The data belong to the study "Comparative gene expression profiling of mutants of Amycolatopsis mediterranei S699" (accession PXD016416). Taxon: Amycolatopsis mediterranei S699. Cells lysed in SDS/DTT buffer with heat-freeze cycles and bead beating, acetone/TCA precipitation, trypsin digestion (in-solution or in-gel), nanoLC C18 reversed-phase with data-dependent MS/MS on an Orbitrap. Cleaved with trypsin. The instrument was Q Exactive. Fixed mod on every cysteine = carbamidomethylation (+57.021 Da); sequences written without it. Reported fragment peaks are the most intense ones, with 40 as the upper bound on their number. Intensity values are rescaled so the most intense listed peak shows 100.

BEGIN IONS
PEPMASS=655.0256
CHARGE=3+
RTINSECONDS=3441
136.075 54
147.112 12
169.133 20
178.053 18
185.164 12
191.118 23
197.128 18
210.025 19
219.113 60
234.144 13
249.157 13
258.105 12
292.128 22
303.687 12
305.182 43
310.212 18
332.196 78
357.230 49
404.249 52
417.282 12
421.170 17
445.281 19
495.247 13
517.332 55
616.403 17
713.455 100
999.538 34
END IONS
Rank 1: FALIYQEVDGNPVIVASK (99%)
Modified residues: none; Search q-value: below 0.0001; Protein match: Nitroreductase (RAM_35585, A0A9R0P3I8); Protein positions: 44-61; Taxon: Amycolatopsis mediterranei; Measured neutral mass: 1962.055 Da
Marked peaks: 147.112 (y1+), 234.144 (y2+), 305.182 (y3+), 404.249 (y4+), 517.332 (y5+), 616.403 (y6+), 713.455 (y7+), 357.230 (y7++), 999.538 (y10+), 219.113 (b2+), 332.196 (b3+), 445.281 (b4+), 191.118 (a2+), 417.282 (a4+), 169.133 (internal PV-CO), 197.128 (internal PV), 292.128 (internal YQ), 310.212 (internal PVI), 421.170 (internal YQE), 136.075 (Imm-Y)